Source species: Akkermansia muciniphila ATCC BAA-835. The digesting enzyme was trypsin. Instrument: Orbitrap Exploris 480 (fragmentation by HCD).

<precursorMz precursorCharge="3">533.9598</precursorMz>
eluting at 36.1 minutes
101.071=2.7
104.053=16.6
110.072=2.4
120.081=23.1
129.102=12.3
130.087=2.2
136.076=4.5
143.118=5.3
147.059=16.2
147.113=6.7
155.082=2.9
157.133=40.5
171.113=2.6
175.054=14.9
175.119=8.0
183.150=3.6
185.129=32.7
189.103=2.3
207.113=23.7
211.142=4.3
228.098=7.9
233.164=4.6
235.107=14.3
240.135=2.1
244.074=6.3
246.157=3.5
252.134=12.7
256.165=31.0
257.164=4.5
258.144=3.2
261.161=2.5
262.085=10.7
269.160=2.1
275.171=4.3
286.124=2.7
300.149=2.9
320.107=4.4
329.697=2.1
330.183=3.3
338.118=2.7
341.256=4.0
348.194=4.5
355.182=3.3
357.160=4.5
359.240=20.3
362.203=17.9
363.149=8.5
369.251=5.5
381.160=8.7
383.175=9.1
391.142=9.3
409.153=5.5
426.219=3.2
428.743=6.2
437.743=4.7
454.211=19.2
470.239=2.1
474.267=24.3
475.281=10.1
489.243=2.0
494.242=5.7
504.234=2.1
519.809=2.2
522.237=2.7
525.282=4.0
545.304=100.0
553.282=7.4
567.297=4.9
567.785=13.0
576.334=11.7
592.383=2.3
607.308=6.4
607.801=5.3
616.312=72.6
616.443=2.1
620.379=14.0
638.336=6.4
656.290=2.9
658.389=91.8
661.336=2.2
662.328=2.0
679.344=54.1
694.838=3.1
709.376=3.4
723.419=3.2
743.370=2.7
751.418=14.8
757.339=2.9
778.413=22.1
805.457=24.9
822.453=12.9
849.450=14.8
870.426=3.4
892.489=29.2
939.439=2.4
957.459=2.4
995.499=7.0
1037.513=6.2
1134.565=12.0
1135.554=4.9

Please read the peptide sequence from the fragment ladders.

Precursor m/z = 533.9598, charge = 3+, neutral mass = 1598.858 Da.

Beginning at water plus a proton (19.018), read the y ions from the C-terminus:
y1 147.113: +128.095 = K
y2 275.171: +128.058 = Q
y3 362.203: +87.032 = S
y5 576.334: +214.131 = a gap that may be L/I + T (this step gives no order)
y6 679.344: +103.010 = C
y7 778.413: +99.069 = V
y8 849.450: +71.037 = A
y10 1037.513: +188.063 = a gap that may be G + M, or S + T (this step gives no order)
y11 1134.565: +97.052 = P
End of the y ladder to MH+: 465.30 = residues not identified by this step

b fragments, read from the N-terminus, starting with one proton (1.007):
b2 185.129: +184.122 = a gap that may be A + L/I (this step gives no order)
b3 256.165: +71.036 = A
b4 369.251: +113.086 = L/I
b? 620.379: +251.128 = residues not identified by this step
b? 751.418: +131.039 = M
b? 822.453: +71.035 = A

b 369.251 plus y 1134.565 differs from the neutral mass plus two protons by 97.06 = P
b 620.379 plus y 1037.513 differs from the neutral mass plus two protons by 57.02 = G

Combined: <184.122>ALPPGMAVC<214.131>SQK. These steps give only the mass of each gap. Read L as L or I.

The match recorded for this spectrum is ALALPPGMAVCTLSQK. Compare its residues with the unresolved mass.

AL weighs 184.121, for the gap of 184.122.
TL weighs 214.132, for the gap of 214.131.
The peptide's calculated mass is 1598.852 Da.

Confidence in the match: 99%
Ion assignments: 147.113 -> y1, 275.171 -> y2, 362.203 -> y3, 576.334 -> y5, 679.344 -> y6, 778.413 -> y7, 849.450 -> y8, 1037.513 -> y10, 1134.565 -> y11, 567.785 -> y11 2+, 616.312 -> y12 2+, 185.129 -> b2, 256.165 -> b3, 369.251 -> b4, 620.379 -> b7, 751.418 -> b8, 822.453 -> b9, 129.102 -> y1-H2O, 130.087 -> y1-NH3, 258.144 -> y2-NH3, 661.336 -> y6-H2O, 607.308 -> y12-H2O 2+, 607.801 -> y12-NH3 2+, 157.133 -> a2, 341.256 -> a4, 592.383 -> a7, 723.419 -> a8, 252.134 -> internal PPG, 286.124 -> internal PGM, 357.160 -> internal PGMA, 383.175 -> internal PPGM, 454.211 -> internal PPGMA, 553.282 -> internal PPGMAV, 101.071 -> immonium Q, 104.053 -> immonium M
Likely co-fragmented peptide: ACSFLADLAR, charge 2, m/z 533.77; its peaks: 175.054 -> b2, 175.119 -> y1, 246.157 -> y2, 262.085 -> b3, 359.240 -> y3, 409.153 -> b4, 474.267 -> y4, 522.237 -> b5, 545.304 -> y5, 658.389 -> y6, 805.457 -> y7, 892.489 -> y8, 995.499 -> y9